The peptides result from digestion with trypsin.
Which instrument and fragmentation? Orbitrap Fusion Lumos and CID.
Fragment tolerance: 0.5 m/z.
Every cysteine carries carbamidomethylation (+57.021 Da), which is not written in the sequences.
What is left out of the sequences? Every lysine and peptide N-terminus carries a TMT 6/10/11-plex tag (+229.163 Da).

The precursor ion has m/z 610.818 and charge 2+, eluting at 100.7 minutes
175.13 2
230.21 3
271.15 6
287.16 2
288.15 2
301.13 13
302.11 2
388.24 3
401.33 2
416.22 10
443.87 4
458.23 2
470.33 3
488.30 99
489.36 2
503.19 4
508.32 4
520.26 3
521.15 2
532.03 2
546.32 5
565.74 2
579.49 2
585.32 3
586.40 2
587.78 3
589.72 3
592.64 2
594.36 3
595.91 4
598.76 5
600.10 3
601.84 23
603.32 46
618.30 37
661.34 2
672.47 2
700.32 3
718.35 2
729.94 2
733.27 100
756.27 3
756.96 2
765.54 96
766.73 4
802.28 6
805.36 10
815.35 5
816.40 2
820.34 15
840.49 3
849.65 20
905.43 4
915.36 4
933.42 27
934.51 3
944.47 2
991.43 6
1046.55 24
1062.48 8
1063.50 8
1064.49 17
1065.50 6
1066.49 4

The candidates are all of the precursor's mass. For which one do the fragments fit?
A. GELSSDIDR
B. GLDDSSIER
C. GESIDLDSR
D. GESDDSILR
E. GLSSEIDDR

Candidate D: GESDDSILR. Counting the matched b and y ions gives 6 for A, 4 for B, 8 for C, 16 for D and 5 for E.

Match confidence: almost certain
Assignments: 733.27 (b5); 488.30 (y4); 603.32 (y5); 618.30 (b4); 933.42 (b7); 1046.55 (b8); 601.84 (precursor-H2O 2+); 820.34 (b6); 805.36 (y7); 416.22 (b2); 802.28 (b6-H2O); 271.15 (y2-NH3); 915.36 (b7-H2O); 503.19 (b3); 905.43 (a7); 388.24 (a2); 585.32 (y5-H2O); 700.32 (y6-H2O); 470.33 (y4-H2O); 175.13 (y1); 287.16 (b1); 401.33 (y3); 489.36 (y4 isotope)